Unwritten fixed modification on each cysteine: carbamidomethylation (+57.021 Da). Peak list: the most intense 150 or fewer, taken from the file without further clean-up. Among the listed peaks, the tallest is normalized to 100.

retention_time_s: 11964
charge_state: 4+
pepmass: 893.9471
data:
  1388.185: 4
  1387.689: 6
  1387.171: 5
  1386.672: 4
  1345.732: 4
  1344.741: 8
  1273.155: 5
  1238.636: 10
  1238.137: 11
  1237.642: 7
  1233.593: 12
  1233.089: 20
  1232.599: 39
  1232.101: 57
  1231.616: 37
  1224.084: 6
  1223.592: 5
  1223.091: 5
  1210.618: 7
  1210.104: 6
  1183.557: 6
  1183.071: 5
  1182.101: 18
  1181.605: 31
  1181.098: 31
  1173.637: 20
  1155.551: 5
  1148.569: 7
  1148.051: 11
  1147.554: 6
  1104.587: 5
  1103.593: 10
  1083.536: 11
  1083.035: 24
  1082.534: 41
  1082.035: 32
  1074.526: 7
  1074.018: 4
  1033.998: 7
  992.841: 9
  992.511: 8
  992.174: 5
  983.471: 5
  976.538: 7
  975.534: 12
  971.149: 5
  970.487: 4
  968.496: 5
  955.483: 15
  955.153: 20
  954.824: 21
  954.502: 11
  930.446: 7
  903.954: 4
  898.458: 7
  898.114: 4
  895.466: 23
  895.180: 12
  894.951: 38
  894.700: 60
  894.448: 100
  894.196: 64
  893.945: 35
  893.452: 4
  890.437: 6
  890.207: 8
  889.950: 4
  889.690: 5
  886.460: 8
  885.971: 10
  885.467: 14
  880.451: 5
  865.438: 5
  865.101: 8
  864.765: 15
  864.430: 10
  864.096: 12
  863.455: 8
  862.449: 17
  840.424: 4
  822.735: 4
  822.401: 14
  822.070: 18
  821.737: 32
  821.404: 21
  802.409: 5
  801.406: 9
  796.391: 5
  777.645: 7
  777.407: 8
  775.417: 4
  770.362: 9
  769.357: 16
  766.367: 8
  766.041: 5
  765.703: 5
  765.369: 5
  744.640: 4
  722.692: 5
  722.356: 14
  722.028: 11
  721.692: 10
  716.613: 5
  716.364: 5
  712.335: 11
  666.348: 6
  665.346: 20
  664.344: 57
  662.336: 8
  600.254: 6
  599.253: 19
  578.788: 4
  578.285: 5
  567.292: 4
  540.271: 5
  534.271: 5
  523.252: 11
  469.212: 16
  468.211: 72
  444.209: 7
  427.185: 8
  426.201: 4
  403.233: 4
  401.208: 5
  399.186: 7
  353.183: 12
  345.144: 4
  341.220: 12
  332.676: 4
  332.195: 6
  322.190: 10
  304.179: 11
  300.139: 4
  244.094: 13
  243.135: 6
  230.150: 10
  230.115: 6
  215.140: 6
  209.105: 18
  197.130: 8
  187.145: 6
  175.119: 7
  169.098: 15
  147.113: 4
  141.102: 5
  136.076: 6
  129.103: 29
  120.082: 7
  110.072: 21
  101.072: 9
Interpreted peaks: y1 at 175.119, y5 at 567.292, y6 at 664.344, y6++ at 332.676, y7 at 801.406, y7++ at 401.208, y8 at 930.446, y10 at 1155.551, y10++ at 578.285, y16++ at 903.954, y19++ at 1082.035, y19+++ at 721.692, y20++ at 1147.554, y20+++ at 765.369, y21++ at 1183.071, y22++ at 1231.616, y22+++ at 821.404, y23+++ at 864.096, y27+++ at 992.174, b3 at 353.183, b4 at 468.211, b5 at 599.253, b6 at 712.335, b7 at 769.357, b25++ at 1386.672, b26+++ at 970.487, y22-NH3++ at 1223.091, a2 at 197.130, prec-NH3++++ at 889.690, prec++++ at 893.945, PA-CO internal at 141.102, PA internal at 169.098, LT-CO internal at 187.145, LT internal at 215.140, TK internal at 230.150, QD internal at 244.094, PAM internal at 300.139, imm(Q) at 101.072, imm(H) at 110.072, imm(F) at 120.082, b4 13C at 469.212, y10++ 13C at 578.788, b5 13C at 600.254, y6 13C at 665.346, y6 13C2 at 666.348, y19+++ 13C at 722.028, y19+++ 13C2 at 722.356, y19+++ 13C3 at 722.692, y20+++ 13C at 765.703, y20+++ 13C2 at 766.041, b7 13C at 770.362, y7 13C at 802.409, y22+++ 13C at 821.737, y22+++ 13C2 at 822.070, y22+++ 13C3 at 822.401, y23+++ 13C at 864.430, y23+++ 13C2 at 864.765, y23+++ 13C3 at 865.101, prec++++ 13C at 894.196, prec++++ 13C2 at 894.448, prec++++ 13C3 at 894.700, y27+++ 13C at 992.511, y27+++ 13C2 at 992.841, y19++ 13C at 1082.534, y19++ 13C2 at 1083.035, y19++ 13C3 at 1083.536, y20++ 13C at 1148.051, y22-NH3++ 13C at 1223.592, y22-NH3++ 13C2 at 1224.084, b25++ 13C at 1387.171
Peptide candidates: {"[Gln->pyro-Glu]-QIQDMLGLTKPAMPMQQARPAQPQEHPFASSR": "confident, 99%"}
Molecular formula: C154H246N46O46S3; Explained intensity: 56%; Bond coverage: 17 of 31; Protein match: Protein transport protein Sec23B (SEC23B, Q15437); Location: 199-230; Protein's organism: Homo sapiens; Neutral mass: 3571.759 Da

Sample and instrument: This sample is of Homo sapiens origin. Recorded for this sample: material: cell line; strain: OVCA433. Digestion of the proteins employed trypsin. Fragmentation was carried out by HCD.